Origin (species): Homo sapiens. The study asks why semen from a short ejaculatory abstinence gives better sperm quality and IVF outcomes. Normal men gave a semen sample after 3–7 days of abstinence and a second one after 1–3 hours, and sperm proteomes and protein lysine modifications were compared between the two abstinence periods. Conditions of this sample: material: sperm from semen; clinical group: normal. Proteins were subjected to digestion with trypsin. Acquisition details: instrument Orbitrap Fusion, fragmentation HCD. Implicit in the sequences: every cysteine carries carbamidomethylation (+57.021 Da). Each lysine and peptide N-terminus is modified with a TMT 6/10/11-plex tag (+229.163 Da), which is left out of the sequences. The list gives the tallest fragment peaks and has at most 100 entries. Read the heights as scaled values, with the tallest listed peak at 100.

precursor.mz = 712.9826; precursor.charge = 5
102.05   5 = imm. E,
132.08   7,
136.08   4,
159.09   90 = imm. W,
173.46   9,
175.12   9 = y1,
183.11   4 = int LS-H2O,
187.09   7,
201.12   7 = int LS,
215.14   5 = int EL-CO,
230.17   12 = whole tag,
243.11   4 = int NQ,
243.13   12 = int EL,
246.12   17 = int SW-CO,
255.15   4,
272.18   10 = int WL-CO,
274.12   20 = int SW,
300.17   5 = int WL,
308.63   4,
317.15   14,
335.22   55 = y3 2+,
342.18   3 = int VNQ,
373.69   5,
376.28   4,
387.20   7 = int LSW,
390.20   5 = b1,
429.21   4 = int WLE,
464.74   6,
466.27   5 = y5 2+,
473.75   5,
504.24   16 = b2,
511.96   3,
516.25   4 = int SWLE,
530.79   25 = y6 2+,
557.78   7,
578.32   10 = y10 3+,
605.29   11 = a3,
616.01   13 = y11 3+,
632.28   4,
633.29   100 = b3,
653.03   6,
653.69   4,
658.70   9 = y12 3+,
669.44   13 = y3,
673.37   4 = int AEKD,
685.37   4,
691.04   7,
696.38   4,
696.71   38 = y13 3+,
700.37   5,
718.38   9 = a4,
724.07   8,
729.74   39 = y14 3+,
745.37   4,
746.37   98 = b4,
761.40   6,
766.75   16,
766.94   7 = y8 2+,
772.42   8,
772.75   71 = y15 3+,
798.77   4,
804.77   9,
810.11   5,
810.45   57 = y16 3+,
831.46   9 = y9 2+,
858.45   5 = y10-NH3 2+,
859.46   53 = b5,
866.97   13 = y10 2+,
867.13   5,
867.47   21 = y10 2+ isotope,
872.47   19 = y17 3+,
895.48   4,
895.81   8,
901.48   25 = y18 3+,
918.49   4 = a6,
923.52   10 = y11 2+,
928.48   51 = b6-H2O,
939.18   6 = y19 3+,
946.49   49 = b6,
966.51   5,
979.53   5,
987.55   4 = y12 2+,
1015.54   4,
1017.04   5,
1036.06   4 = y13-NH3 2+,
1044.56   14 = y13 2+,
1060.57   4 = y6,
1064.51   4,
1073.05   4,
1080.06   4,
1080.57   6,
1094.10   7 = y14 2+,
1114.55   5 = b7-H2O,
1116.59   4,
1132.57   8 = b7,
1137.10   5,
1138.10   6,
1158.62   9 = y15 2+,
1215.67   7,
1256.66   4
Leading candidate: CNELLSWLEVNQLAEKDEFDHKR
Probability correct: 99%
Other possibilities: none
Intensity explained: 82%; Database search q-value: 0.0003; Source protein: Heat shock 70 kDa protein 1-like (HSPA1L, P34931); Protein positions: 576-598; Order not shown by the fragments: K16-D17, F19-D20, H21-K22